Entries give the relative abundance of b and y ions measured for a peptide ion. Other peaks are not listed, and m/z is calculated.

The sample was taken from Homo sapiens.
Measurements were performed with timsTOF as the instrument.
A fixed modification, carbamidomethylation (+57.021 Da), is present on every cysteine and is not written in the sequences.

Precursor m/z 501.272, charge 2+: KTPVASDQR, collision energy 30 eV
-----
* 873.442, 1945 <y8>
* 772.395, 4722 <y7>
* 699.367, 6597 <b7>
* 675.342, 10000 <y6>
* 576.274, 8960 <y5>
* 303.178, 4307 <y2>
-----

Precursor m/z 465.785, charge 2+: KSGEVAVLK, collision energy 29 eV
-----
* 802.467, 2380 <y8>
* 784.456, 10000 <b8>
* 715.435, 3523 <y7>
* 671.372, 5522 <b7>
* 572.304, 7998 <b6>
* 529.371, 4475 <y5>
* 501.267, 7808 <b5>
* 430.302, 7046 <y4>
* 402.198, 3904 <b4>
* 359.265, 7905 <y3>
* 260.197, 7427 <y2>
-----

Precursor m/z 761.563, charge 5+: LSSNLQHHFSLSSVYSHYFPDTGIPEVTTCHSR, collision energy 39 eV
-----
* 1303.109, 2394 <b23(2+)>
* 1118.035, 1862 <b19(2+)>
* 1086.500, 3245 <y9>
* 1044.500, 5640 <b18(2+)>
* 989.447, 2874 <y8>
* 962.969, 4680 <b17(2+)>
* 917.459, 3191 <b8>
* 894.439, 5640 <b16(2+)>
* 860.404, 2446 <y7>
* 761.336, 7607 <y6>
* 676.341, 3191 <b12(2+)>
* 660.288, 3669 <y5>
* 600.296, 479 <y10(2+)>
* 576.283, 1064 <b10(2+)>
* 559.241, 1649 <y4>
* 543.753, 7715 <y9(2+)>
* 532.767, 10000 <b9(2+)>
* 515.282, 479 <b5>
* 495.227, 4680 <y8(2+)>
* 430.706, 3457 <y7(2+)>
* 402.198, 2181 <b4>
-----

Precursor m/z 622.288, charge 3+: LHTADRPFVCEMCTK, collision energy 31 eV
-----
* 1171.495, 5288 <y9>
* 927.373, 1265 <y7>
* 876.387, 10000 <y14(2+)>
* 859.876, 5288 <b14(2+)>
* 828.305, 7588 <y6>
* 809.352, 7358 <b13(2+)>
* 807.857, 9424 <y13(2+)>
* 757.333, 3447 <y12(2+)>
* 664.301, 8159 <y10(2+)>
* 469.746, 3447 <b8(2+)>
* 408.191, 3333 <y3>
* 352.198, 5059 <b3>
* 251.150, 6782 <b2>
-----

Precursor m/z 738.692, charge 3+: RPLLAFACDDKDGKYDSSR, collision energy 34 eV
-----
* 1170.539, 2751 <y10>
* 1159.556, 3223 <b10>
* 1044.530, 3757 <b9>
* 933.446, 10000 <b16(2+)>
* 927.417, 5371 <y8>
* 875.933, 4497 <b15(2+)>
* 812.390, 2013 <y7>
* 794.401, 6445 <b14(2+)>
* 769.472, 6309 <b7>
* 758.820, 3423 <y13(2+)>
* 701.843, 8188 <b12(2+)>
* 698.435, 4026 <b6>
* 644.329, 3892 <b11(2+)>
* 627.273, 3289 <y5>
* 585.773, 5303 <y10(2+)>
* 551.366, 3154 <b5>
* 349.183, 5103 <y3>
-----

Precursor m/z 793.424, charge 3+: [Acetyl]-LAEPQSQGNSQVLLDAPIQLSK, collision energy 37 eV
-----
* 1076.566, 4946 <y20(2+)>
* 963.518, 3831 <y18(2+)>
* 668.325, 6172 <b6>
* 475.287, 3191 <y4>
* 347.229, 4734 <y3>
* 227.139, 10000 <b2>
-----